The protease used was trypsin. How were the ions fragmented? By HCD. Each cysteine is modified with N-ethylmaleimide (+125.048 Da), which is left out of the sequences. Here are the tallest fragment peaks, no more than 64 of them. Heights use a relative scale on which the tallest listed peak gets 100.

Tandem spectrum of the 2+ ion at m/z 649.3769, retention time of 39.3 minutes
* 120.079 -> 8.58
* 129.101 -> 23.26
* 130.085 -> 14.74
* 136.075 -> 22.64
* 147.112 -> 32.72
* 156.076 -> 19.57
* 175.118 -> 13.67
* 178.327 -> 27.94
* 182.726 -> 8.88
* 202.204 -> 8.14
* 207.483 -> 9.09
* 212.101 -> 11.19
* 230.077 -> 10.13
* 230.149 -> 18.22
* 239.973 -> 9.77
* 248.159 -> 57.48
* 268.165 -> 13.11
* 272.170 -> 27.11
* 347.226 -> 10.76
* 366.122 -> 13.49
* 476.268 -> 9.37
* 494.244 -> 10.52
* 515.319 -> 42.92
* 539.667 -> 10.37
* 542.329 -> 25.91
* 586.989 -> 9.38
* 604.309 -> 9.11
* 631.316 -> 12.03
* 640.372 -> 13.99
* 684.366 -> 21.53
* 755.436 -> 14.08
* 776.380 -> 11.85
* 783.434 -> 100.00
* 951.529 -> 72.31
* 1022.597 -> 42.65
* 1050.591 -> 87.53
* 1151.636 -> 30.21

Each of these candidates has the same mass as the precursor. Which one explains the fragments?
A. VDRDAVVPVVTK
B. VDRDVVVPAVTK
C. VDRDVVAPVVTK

Final answer: B, VDRDVVVPAVTK.

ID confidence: 99%
Annotation: y1-H2O 129.101 | y1-NH3 130.085 | y1 147.112 | y2-H2O 230.149 | y2 248.159 | int. VPA 268.165 | y3 347.226 | b9^2+ 476.268 | y5 515.319 | y10^2+ 542.329 | prec-H2O^2+ 640.372 | b6 684.366 | a7 755.436 | b7 783.434 | b9 951.529 | a10 1022.597 | b10 1050.591 | b11 1151.636